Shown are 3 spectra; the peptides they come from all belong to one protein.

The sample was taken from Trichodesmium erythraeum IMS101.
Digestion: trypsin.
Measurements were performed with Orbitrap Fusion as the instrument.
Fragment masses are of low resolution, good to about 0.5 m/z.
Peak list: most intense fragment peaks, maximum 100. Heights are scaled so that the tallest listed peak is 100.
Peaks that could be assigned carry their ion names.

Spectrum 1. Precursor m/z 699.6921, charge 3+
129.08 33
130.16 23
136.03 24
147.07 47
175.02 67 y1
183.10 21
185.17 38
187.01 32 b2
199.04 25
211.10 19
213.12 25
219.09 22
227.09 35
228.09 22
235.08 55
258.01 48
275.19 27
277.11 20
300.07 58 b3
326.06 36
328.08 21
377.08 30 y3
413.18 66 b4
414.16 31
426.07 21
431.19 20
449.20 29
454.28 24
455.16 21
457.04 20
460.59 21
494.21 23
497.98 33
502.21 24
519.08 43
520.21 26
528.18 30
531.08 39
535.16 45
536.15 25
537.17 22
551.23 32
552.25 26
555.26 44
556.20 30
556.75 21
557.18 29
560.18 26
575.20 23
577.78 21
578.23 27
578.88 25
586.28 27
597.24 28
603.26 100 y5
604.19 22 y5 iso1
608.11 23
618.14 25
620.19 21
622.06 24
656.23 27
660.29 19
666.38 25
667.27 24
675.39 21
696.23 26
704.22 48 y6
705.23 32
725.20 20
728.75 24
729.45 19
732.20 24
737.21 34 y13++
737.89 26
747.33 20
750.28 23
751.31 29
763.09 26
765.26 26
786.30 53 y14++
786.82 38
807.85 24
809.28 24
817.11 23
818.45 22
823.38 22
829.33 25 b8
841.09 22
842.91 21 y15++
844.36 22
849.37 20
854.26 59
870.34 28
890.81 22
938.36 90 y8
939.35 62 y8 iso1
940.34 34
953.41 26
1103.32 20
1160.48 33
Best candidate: GEILIVFGSKDPHTPESDR
Confidence in the match: 0.99

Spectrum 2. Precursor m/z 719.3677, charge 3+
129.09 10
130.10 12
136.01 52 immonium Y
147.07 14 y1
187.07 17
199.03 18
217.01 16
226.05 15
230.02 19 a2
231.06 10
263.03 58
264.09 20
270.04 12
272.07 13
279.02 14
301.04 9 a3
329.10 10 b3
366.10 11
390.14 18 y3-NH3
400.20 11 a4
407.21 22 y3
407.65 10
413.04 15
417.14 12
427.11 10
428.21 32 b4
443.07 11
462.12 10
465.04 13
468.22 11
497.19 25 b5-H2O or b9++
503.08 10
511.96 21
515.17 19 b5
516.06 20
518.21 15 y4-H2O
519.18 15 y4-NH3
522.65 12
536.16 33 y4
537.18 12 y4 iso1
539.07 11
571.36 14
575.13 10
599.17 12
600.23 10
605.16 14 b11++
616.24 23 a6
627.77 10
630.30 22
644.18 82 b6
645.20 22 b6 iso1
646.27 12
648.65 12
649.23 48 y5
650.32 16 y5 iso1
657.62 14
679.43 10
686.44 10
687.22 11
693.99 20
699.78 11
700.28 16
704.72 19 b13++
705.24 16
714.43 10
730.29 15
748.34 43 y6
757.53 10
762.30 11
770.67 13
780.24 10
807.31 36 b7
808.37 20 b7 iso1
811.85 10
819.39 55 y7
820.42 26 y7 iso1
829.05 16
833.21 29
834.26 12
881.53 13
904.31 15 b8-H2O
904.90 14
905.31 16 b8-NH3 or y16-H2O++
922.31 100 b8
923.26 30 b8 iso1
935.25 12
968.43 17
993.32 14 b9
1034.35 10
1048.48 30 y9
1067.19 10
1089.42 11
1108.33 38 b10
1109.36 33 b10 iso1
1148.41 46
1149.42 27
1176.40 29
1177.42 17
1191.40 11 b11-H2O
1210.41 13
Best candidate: RTAVSEYDADTQAVIEFLK
Confidence in the match: 0.99

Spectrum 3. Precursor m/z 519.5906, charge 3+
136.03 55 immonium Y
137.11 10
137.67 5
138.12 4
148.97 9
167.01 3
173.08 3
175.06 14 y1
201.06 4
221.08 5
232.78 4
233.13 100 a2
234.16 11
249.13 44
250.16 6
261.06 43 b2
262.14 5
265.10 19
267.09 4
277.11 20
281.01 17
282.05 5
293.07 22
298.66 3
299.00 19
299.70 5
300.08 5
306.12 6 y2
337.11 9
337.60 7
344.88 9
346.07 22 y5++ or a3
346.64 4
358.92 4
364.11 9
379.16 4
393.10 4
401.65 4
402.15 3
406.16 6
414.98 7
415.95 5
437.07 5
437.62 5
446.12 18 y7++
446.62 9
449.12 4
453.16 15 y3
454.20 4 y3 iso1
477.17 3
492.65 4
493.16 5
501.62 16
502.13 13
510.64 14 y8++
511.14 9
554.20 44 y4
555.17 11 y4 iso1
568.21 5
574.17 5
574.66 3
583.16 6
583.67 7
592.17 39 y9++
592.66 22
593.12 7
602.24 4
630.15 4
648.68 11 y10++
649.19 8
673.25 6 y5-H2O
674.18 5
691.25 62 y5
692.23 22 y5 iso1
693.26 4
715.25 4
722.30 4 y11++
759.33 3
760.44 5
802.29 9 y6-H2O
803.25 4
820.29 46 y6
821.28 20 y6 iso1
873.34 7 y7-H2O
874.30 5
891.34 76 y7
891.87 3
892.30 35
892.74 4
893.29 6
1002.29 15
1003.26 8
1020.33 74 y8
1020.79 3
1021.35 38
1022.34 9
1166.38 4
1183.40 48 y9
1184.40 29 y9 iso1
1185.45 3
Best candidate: IFLYEAEHTFMR
Confidence in the match: 0.99

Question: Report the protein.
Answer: Carboxymethylenebutenolidase (Tery_0392, Q119G4).

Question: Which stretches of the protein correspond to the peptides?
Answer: RTAVSEYDADTQAVIEFLK (92-110), GEILIVFGSKDPHTPESDR (173-191), IFLYEAEHTFMR (207-218).

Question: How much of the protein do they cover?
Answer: In residues: 50 of 250, or 20%.